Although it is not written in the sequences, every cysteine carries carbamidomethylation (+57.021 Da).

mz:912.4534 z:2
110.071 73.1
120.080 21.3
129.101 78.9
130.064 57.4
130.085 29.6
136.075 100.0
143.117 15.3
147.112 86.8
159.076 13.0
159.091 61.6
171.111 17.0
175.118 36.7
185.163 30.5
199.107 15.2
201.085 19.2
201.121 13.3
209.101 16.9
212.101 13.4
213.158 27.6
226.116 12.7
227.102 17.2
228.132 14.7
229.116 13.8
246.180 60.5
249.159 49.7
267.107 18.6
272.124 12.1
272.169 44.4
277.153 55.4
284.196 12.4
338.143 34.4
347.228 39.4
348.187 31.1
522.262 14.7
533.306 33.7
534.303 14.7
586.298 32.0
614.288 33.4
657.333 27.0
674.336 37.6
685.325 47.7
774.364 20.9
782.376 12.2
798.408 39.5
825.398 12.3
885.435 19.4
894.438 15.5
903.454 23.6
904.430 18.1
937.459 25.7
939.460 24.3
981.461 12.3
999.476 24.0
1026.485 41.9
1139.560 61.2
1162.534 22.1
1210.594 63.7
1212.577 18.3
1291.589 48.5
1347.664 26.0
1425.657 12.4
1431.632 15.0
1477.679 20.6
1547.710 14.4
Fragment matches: y1 +K at 147.112, y2 +V at 246.180, y3 +T at 347.228, y4 +W at 533.306, y6 +YE at 825.398, y7 +N at 939.460, y8 +S at 1026.485, y9 +L at 1139.560, y10 +A at 1210.594, y11 +H at 1347.664, y11++ at 674.336, y13 +AE at 1547.710, y13++ at 774.364, b2 +YL at 277.153, b3 +A at 348.187, b5 +EH at 614.288, b6 +A at 685.325, b7 +L at 798.408, b8 +S at 885.435, b9 +N at 999.476, b10 +Y at 1162.534, b11 +E at 1291.589, b12 +W at 1477.679, y1-H2O at 129.101, y1-NH3 at 130.085, b9-H2O at 981.461, a2 at 249.159, a5 at 586.298, a6 at 657.333, precursor-H2O++ at 903.454, internal AE at 201.085, internal LS at 201.121, internal HA at 209.101, internal EH at 267.107, internal AEH at 338.143, immonium H at 110.071, immonium Y at 136.075, immonium W at 159.091
Best candidate: YLAEHALSNYEWTVK
Confidence: firm
Modifications: none | Molecular formula: C85H122N20O25 | Monoisotopic mass: 1822.8890 Da | Cleavages seen: 13 of 14 | Order taken from the database: Y1-L2

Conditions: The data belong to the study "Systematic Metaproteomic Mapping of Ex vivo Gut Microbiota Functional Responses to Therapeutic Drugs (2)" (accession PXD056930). Sample conditions: organism: human gut metagenome; material: feces (ex vivo cultured gut microbiota). Protease used: trypsin. The fragmentation method was HCD, and the measurements were made on Orbitrap Exploris 480.